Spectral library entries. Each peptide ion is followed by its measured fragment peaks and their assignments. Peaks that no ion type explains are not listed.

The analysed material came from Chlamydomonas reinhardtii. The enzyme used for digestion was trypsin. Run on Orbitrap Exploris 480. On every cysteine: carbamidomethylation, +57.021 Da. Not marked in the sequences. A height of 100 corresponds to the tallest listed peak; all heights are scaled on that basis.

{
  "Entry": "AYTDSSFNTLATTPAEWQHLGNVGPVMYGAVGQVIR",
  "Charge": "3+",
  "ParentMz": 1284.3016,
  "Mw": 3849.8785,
  "mzs": [288.20,298.14,336.16,387.27,433.17,520.20,538.22,572.35,607.24,612.28,625.25,671.42,749.34,754.30,772.31,799.48,934.01,962.54,969.40,970.39,987.41,1082.48,1091.08,1093.59,1100.49,1153.52,1231.14,1239.64,1289.71,1290.16,1340.69,1346.73,1367.69,1376.21,1432.75,1445.80,1474.77,1483.27,1540.30,1559.84,1613.83,1616.86,1729.95,1867.00,1995.05],
  "intensities": [7,9,7,6,6,9,6,25,11,8,6,9,13,11,7,26,12,25,10,7,12,10,10,24,8,6,11,76,35,30,34,100,10,55,24,22,7,14,17,13,11,75,30,28,9],
  "annotation": ["y2","internal PAE","b3","y3","b4-H2O","b5-H2O","b5","y5","b6-H2O","internal PAEWQ","b6","y6","internal PAEWQH","b7-H2O","b7","y8","y18++","y9","b9-H2O","b9-NH3","b9","b10-H2O","y20++","y10","b10","b11-H2O","y23-NH3++","y23++","y12","y24++","y25++","y13","y26-NH3++","y26++","y27++","y14","y28-NH3++","y28++","y29++","y15","y30++","y16","y17","y18","y19"]
}
ID confidence: almost certain, 99%

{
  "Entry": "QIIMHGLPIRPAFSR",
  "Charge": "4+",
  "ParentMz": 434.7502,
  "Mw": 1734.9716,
  "mzs": [158.09,175.12,195.09,214.16,224.14,241.11,269.11,303.17,308.17,315.19,326.13,331.68,337.22,338.21,382.19,417.58,423.75,430.25,430.50,461.26,463.76,468.26,472.28,498.95,499.28,528.82,557.33,577.31,617.35,625.86,662.35,691.38,716.38,829.47,926.52],
  "intensities": [4,20,6,8,7,4,15,15,5,4,5,16,14,3,4,50,8,13,18,9,12,11,93,7,8,9,100,27,4,45,5,11,7,4,9],
  "annotation": ["y1-NH3","y1","internal HG","a2","b2-H2O","internal MH-CO","internal MH","b5-H2O++","internal HGL","y8+++","internal MHG","b6-H2O++","b3-H2O","b3-NH3","internal IMH","y11+++","y7++","p-H2O++++","p-NH3++++","y12+++","y8-NH3++","b4-H2O","y8++","y13+++","y13+++ 13C","y9++","y10++","y5","y11-NH3++","y11++","b6-H2O","y12++","y6-NH3","y7-NH3","y8-NH3"]
}
ID confidence: almost certain, 99%